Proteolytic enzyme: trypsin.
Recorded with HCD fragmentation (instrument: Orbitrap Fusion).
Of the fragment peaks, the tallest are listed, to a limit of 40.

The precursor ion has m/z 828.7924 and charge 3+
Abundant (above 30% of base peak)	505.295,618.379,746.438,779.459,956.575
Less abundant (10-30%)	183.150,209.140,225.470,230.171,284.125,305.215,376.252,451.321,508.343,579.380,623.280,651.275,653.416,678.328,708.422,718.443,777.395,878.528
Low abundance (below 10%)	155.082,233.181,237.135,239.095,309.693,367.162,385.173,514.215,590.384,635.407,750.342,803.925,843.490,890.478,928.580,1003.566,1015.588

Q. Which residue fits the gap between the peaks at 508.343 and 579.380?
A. The interval measures 71.037 and matches alanine (A), residue mass 71.037.

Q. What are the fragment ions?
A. internal PG 155.082, internal HV-CO 209.140, internal HV 237.135, internal PGE 284.125, cleaved tag 305.215, b1 376.252, internal PGET 385.173, y1 451.321, b2 505.295, y2 508.343, internal PGETE 514.215, y3 579.380, a3 590.384, b3 618.379, internal PGETEH 651.275, y4 708.422, a4 718.443, b4 746.438, y5 779.459, b12²⁺ 803.925, b5 843.490, y6 878.528, a6 928.580, b6 956.575, y7 1015.588

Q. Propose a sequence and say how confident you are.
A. (+304.21)-AELQPLPGETEHVAEAGK(+304.21) - 99%

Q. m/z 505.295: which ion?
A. The peak at m/z 505.295 is b2: the first 2 residues (AE), charge 1+.

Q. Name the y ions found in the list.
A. y1, y2, y3, y4, y5, y6 and y7.